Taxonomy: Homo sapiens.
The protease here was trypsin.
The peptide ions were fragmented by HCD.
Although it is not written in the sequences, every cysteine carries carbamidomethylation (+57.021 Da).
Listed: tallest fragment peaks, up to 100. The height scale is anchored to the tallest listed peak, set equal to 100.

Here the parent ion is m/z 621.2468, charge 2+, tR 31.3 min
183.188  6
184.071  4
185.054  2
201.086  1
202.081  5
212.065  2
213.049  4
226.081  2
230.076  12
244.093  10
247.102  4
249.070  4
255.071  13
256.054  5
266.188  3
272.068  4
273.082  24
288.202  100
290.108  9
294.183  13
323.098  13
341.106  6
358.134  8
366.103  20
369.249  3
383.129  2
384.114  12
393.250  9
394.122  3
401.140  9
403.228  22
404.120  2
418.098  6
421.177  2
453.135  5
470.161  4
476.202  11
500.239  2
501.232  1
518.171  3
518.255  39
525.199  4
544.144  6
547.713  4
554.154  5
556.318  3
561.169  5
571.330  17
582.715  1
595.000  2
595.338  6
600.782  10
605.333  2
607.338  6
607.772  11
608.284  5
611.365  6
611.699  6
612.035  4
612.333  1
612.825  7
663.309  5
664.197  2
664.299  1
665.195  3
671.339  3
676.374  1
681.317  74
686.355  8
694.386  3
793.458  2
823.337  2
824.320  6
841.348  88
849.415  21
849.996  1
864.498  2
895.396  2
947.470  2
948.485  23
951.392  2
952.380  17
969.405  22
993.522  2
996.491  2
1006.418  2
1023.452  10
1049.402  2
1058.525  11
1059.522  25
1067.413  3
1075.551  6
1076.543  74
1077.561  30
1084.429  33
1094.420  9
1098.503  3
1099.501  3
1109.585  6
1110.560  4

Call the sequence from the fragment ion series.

The precursor at m/z 621.2468 with charge 2+ has a neutral mass of 1240.479 Da.

Starting from water plus a proton (19.018), the y series reads from the C-terminus:
y2 288.202: +269.184 = a mass that would fit L/I + R
y3 403.228: +115.026 = D
y4 518.255: +115.027 = D
y5 681.317: +163.062 = Y
y6 841.348: +160.031 = C(+57.02)
y7 969.405: +128.057 = Q
y8 1084.429: +115.024 = D
End of the y ladder to MH+: 157.06 = N with the terminal +43.01

Starting from a proton (1.007), the b series reads from the N-terminus:
b? 273.082: +272.075 = a gap that this step does not resolve
b? 401.140: +128.058 = Q
b? 561.169: +160.029 = C(+57.02)

Sequence with mass gaps: [+43.0058]-NDQCYDD[269.184 Da].

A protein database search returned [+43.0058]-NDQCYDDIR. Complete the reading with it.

IR accounts for the 269.184 gap (calc. 269.185).
Peptide mass: 1240.478 Da (calculated).

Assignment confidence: high, 99%
Peak labels:
288.202 y2
403.228 y3
518.255 y4
681.317 y5
841.348 y6
421.177 y6++
969.405 y7
1084.429 y8
273.082 b2
401.140 b3
561.169 b4
500.239 y4-H2O
501.232 y4-NH3
663.309 y5-H2O
823.337 y6-H2O
824.320 y6-NH3
951.392 y7-H2O
952.380 y7-NH3
476.202 y7-H2O++
1067.413 y8-NH3
255.071 b2-H2O
256.054 b2-NH3
383.129 b3-H2O
384.114 b3-NH3
544.144 b4-NH3
244.093 internal DQ
394.122 internal YDD
404.120 internal DQC
554.154 internal CYDD